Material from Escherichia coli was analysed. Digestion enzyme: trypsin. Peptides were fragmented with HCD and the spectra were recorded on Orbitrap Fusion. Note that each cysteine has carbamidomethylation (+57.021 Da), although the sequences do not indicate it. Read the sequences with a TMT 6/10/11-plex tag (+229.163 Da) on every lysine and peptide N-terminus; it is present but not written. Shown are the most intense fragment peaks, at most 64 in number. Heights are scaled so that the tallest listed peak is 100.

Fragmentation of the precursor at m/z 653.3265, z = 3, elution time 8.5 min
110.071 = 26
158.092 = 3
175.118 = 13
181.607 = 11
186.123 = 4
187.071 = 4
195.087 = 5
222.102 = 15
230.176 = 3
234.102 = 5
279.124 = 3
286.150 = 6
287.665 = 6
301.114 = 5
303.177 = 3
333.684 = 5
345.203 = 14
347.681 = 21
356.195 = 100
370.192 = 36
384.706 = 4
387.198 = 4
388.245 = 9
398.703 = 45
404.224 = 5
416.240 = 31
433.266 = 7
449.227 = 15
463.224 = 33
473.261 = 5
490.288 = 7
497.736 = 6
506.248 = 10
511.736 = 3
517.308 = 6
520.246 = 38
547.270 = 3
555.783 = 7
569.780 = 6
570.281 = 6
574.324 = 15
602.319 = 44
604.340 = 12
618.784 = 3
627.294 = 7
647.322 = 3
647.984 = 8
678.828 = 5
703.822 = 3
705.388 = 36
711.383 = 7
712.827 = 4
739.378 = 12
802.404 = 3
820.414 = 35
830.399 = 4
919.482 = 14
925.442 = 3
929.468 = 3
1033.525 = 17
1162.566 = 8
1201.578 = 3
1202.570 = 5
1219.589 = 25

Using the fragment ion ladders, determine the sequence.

The precursor ion (m/z 653.3265, charge 3+) has a neutral mass of 1956.958 Da.

Here is the y series, read from the C-terminus and starting from water plus a proton (19.018):
y1 175.118: +156.100 = R
y2 303.177: +128.059 = Q
y3 404.224: +101.047 = T
y4 517.308: +113.084 = L/I
y5 604.340: +87.032 = S
y6 705.388: +101.048 = T
y7 820.414: +115.026 = D
y8 919.482: +99.068 = V
y9 1033.525: +114.043 = N
y10 1162.566: +129.041 = E
y11 1219.589: +57.023 = G
From: last y ion; to: whole peptide (MH+); difference: 738.38 = an unassigned stretch

The b ions, taken from the N-terminus, build up from a proton (1.007):
b? 602.319: +601.312 = tentatively W + W, after taking off the terminal +229.16
b? 739.378: +137.059 = H
b? 925.442: +186.064 = possibly W, or A + D, or E + G (order not shown)

Sequence with mass gaps: [601.312 Da]HGENVDTSLTQR. L is written for L/I.

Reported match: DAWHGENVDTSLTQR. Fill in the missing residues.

Gap 601.312 -> [TMT6plex]-DAW (601.306)
The peptide's calculated mass is 1956.949 Da.

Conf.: 0.99
Fragment assignments:
110.071  Imm-H
158.092  y1-NH3
175.118  y1
187.071  GE internal
195.087  HG internal
286.150  y2-NH3
301.114  GEN internal
303.177  y2
370.192  b4++
387.198  y3-NH3
398.703  b5++
404.224  y3
463.224  b6++
511.736  b7-NH3++
517.308  y4
520.246  b7++
569.780  b8++
570.281  b8++ M+1
574.324  a3
602.319  b3
604.340  y5
618.784  b9-NH3++
627.294  b9++
647.322  precursor-H2O+++
678.828  y12++
705.388  y6
739.378  b4
802.404  y7-H2O
820.414  y7
919.482  y8
925.442  b6
1033.525  y9
1162.566  y10
1201.578  y11-H2O
1202.570  y11-NH3
1219.589  y11